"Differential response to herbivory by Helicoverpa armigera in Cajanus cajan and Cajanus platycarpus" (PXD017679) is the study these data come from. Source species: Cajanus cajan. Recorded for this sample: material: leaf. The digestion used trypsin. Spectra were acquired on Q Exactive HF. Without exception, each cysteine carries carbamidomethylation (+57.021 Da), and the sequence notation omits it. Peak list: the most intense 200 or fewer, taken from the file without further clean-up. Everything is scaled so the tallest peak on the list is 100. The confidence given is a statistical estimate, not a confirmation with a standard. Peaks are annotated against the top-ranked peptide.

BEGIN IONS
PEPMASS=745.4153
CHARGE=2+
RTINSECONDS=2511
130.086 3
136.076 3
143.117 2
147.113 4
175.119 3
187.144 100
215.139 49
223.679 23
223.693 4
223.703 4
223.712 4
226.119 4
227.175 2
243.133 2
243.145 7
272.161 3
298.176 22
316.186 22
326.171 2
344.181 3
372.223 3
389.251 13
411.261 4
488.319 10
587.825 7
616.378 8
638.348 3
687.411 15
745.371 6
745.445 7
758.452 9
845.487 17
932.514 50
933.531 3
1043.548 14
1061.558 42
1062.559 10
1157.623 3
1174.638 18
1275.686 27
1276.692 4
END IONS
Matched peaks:
* 147.113 = y1
* 389.251 = y3
* 488.319 = y4
* 616.378 = y5
* 687.411 = y6
* 758.452 = y7
* 845.487 = y8
* 932.514 = y9
* 1061.558 = y10
* 1174.638 = y11
* 587.825 = y11++
* 1275.686 = y12
* 638.348 = y12++
* 215.139 = b2
* 316.186 = b3
* 130.086 = y1-NH3
* 372.223 = y3-NH3
* 1043.548 = y10-H2O
* 1157.623 = y11-NH3
* 298.176 = b3-H2O
* 411.261 = b4-H2O
* 187.144 = a2
* 243.133 = LE internal
* 243.145 = NK internal
* 326.171 = TLE-H2O internal
* 344.181 = TLE internal
* 1062.559 = y10 iso1
* 1276.692 = y12 iso1
Candidates: {"TITLESSAAQVNKK": "very high"}
Mods: none | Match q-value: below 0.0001 | From protein: L-ascorbate oxidase isogeny (KK1_021699, A0A151TLZ5) | Organism: Cajanus cajan | Neutral mass: 1488.816 Da | Residues the ladder does not order: T1-I2, N12-K13